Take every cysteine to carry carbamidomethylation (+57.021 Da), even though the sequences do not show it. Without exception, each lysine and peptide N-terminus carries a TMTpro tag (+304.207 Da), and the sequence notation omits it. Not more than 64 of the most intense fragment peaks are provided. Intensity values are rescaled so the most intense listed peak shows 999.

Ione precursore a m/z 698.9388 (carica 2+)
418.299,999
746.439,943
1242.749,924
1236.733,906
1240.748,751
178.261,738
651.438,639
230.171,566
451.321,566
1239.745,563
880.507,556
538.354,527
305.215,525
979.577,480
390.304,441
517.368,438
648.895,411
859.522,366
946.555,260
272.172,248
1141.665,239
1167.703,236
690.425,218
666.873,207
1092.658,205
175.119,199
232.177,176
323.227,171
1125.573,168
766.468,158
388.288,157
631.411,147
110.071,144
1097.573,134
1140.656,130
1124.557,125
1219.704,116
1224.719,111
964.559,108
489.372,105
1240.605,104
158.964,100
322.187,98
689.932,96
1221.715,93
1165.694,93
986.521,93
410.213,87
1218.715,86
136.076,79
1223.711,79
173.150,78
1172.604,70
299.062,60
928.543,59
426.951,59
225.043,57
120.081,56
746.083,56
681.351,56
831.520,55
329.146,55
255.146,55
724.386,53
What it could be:
- LVNDLSK (confident)
Modified residues: only the fixed ones
Elemental formula: C50[13C]14H111N11[15N]4O18
Mass error: +3.4 ppm
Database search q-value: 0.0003
Fragment assignments: 451.321 y1; 538.354 y2; 651.438 y3; 766.468 y4; 880.507 y5; 979.577 y6; 418.299 b1; 517.368 b2; 631.411 b3; 746.439 b4; 859.522 b5; 946.555 b6; 928.543 b6-H2O; 390.304 a1; 489.372 a2; 689.932 precursor-H2O^2; 690.425 precursor-NH3^2; 329.146 int(VND); 305.215 whole tag

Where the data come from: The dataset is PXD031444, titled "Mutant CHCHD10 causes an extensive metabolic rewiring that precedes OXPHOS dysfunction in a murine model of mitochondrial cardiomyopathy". organism=Mus musculus. Digestion enzyme: trypsin. Data were collected with HCD fragmentation on Orbitrap Fusion Lumos.